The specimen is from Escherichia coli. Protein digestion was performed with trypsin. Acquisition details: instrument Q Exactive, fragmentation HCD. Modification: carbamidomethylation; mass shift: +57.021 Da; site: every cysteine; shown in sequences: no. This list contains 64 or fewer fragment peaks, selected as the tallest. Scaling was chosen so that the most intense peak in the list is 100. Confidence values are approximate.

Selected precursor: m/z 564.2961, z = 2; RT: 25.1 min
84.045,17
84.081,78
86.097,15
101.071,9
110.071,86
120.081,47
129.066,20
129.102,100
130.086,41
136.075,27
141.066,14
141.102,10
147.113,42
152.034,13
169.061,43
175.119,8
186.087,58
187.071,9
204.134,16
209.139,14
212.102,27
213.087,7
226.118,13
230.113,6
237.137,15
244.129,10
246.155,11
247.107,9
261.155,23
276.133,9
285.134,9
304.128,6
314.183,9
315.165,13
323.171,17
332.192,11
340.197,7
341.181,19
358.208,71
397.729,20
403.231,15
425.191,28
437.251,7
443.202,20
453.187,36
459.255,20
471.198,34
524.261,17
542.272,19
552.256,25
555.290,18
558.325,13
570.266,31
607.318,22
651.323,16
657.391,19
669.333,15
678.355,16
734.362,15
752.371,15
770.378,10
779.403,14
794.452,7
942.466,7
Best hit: EGFHVVTPNK (near certain)
Modifications: none
Elemental formula: C51H78N14O15
Calculated monoisotopic mass: 1126.5771 Da
Precursor mass error: +0.5 ppm
Matched intensity: 67%
Protein match: Bifunctional aspartokinase/homoserine dehydrogenase 1 (thrA, P00561)
Location: 570-579
Organism: Escherichia coli
Neutral mass: 1126.578 Da
Explained peaks: 84.05 [imm(E-H2O)]; 84.08 [imm(K-NH3)]; 110.07 [imm(H)]; 120.08 [imm(F)]; 129.10 [y1-H2O]; 130.09 [y1-NH3]; 147.11 [y1]; 169.06 [b2-H2O]; 187.07 [b2]; 212.10 [int(PN)]; 244.13 [y2-NH3]; 261.16 [y2]; 285.13 [int(FH)]; 340.20 [y3-H2O]; 341.18 [y3-NH3]; 358.21 [y3]; 397.73 [y7++]; 437.25 [int(HVVT)]; 443.20 [a4]; 453.19 [b4-H2O]; 459.26 [y4]; 471.20 [b4]; 542.27 [a5]; 552.26 [b5-H2O]; 555.29 [precursor-H2O++]; 558.33 [y5]; 570.27 [b5]; 651.32 [b6-H2O]; 657.39 [y6]; 669.33 [b6]; 752.37 [b7-H2O]; 770.38 [b7]; 794.45 [y7]